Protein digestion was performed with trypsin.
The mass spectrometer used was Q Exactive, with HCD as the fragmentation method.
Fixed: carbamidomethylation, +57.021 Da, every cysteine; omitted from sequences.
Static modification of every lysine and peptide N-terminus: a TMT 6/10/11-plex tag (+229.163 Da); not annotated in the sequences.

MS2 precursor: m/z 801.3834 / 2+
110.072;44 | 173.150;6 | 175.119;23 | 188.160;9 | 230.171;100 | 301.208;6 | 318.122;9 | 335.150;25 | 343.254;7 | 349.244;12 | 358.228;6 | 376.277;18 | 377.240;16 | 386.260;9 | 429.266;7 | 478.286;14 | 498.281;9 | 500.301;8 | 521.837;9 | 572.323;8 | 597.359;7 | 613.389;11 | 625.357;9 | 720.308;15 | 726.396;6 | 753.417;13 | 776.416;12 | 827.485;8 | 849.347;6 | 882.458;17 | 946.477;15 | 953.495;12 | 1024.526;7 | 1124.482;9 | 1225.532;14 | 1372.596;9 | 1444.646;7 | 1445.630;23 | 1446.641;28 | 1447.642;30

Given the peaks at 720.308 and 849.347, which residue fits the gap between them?
A gap of 129.039 fits glutamate (E), residue mass 129.043.

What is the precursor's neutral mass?
From (m/z − 1.00728) × 2 we get 1600.752 Da.

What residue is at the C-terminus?
R, that is, arginine.

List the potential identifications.
1. FTFQEAANECR (0.99)

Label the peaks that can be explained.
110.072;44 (?) | 173.150;6 (?) | 175.119;23 (y1) | 188.160;9 (?) | 230.171;100 (cleaved tag) | 301.208;6 (?) | 318.122;9 (y2-NH3) | 335.150;25 (y2) | 343.254;7 (?) | 349.244;12 (a1) | 358.228;6 (?) | 376.277;18 (?) | 377.240;16 (b1) | 386.260;9 (?) | 429.266;7 (?) | 478.286;14 (b2) | 498.281;9 (?) | 500.301;8 (?) | 521.837;9 (?) | 572.323;8 (?) | 597.359;7 (a3) | 613.389;11 (?) | 625.357;9 (b3) | 720.308;15 (y6) | 726.396;6 (?) | 753.417;13 (b4) | 776.416;12 (?) | 827.485;8 (?) | 849.347;6 (y7) | 882.458;17 (b5) | 946.477;15 (?) | 953.495;12 (b6) | 1024.526;7 (b7) | 1124.482;9 (y9) | 1225.532;14 (y10) | 1372.596;9 (?) | 1444.646;7 (?) | 1445.630;23 (?) | 1446.641;28 (?) | 1447.642;30 (?)

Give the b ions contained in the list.
b1, b2, b3, b4, b5, b6 and b7.

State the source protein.
Aggrecan core protein (ACAN, P16112), residues 264 to 274.

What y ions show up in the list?
y1, y2, y6, y7, y9 and y10.

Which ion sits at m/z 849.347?
Ion: y7. m/z: 849.347. Corresponds to the last 7 residues (EAANECR), charge 1+.